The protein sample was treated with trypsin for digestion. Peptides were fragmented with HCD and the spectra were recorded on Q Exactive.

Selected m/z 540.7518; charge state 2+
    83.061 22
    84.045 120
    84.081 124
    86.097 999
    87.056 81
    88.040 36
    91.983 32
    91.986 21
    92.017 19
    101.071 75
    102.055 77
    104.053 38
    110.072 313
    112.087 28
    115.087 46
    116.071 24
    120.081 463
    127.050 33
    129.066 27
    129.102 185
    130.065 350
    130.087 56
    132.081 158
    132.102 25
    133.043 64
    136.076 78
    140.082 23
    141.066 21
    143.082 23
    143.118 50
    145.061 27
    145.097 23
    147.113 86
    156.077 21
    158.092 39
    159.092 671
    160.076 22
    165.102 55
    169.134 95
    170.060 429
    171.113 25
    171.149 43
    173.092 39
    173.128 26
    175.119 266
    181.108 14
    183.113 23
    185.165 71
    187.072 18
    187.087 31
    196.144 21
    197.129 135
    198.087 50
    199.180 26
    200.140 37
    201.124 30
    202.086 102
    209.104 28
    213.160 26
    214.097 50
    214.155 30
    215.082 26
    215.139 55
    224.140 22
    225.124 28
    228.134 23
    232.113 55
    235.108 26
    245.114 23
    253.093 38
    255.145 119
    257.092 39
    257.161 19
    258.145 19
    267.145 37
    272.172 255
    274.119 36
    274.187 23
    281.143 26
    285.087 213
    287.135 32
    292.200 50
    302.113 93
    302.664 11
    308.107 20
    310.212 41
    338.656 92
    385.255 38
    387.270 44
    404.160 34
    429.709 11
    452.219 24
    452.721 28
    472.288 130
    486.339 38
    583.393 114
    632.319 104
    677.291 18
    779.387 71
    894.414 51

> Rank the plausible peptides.
  WDFC[Carbamidomethyl]SIPR [almost certain]

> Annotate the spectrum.
86.097 → immonium L/I
88.040 → immonium D
112.087 → immonium R-NH3
120.081 → immonium F
133.043 → immonium C(cam)
158.092 → y1-NH3
159.092 → immonium W
173.128 → int(SI-CO)
175.119 → y1
183.113 → int(SI-H2O)
201.124 → int(SI)
228.134 → y4-NH3++
255.145 → y2-NH3
272.172 → y2
274.119 → a2
302.113 → b2
308.107 → int(FC[Carbamidomethyl])
385.255 → y3
472.288 → y4
632.319 → y5
779.387 → y6
894.414 → y7

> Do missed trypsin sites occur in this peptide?
The peptide contains none.

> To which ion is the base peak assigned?
The identity of the m/z 86.097 peak is immonium L/I: the immonium ion of leucine or isoleucine.

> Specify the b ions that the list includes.
b2.